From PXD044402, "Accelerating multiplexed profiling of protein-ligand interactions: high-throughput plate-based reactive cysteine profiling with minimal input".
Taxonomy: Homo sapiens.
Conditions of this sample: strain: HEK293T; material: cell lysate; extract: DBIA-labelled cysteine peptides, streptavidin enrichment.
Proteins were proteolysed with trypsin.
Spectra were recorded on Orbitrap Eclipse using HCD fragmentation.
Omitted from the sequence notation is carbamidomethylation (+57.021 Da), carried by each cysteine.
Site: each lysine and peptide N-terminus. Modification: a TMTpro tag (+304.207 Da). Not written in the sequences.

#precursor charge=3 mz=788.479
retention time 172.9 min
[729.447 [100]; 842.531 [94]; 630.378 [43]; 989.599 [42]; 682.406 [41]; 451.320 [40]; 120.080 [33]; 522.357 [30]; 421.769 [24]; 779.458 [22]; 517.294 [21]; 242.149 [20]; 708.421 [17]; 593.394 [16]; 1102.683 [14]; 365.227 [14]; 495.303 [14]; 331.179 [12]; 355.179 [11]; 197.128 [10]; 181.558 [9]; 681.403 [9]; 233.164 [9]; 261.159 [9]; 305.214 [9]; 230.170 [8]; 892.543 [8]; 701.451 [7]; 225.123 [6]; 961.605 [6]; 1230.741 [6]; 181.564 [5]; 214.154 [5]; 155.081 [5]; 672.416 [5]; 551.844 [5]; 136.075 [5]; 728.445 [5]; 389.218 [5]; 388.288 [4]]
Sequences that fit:
  PDLVLFLQLQLADAAK (confidence 99%)
PTMs: only the fixed ones | Chemical formula: C98[13C]14H185N21[15N]4O29 | Monoisotopic mass: 2362.4121 Da | Intensity explained: 74% | Bond coverage: 13 of 15
Labelled peaks:
[729.447 [100] b4; 842.531 [94] b5; 630.378 [43] b3; 989.599 [42] b6; 682.406 [41] ?; 451.320 [40] y1; 120.080 [33] imm F; 522.357 [30] y2; 421.769 [24] ?; 779.458 [22] y5; 517.294 [21] b2; 242.149 [20] internal LQ; 708.421 [17] y4; 593.394 [16] y3; 1102.683 [14] b7; 365.227 [14] ?; 495.303 [14] ?; 331.179 [12] ?; 355.179 [11] ?; 197.128 [10] ?; 181.558 [9] ?; 681.403 [9] ?; 233.164 [9] internal LF-CO; 261.159 [9] internal LF; 305.214 [9] tag ion; 230.170 [8] ?; 892.543 [8] y6; 701.451 [7] a4; 225.123 [6] ?; 961.605 [6] a6; 1230.741 [6] b8; 181.564 [5] ?; 214.154 [5] internal LQ-CO; 155.081 [5] ?; 672.416 [5] ?; 551.844 [5] ?; 136.075 [5] ?; 728.445 [5] ?; 389.218 [5] internal FLQ; 388.288 [4] ?]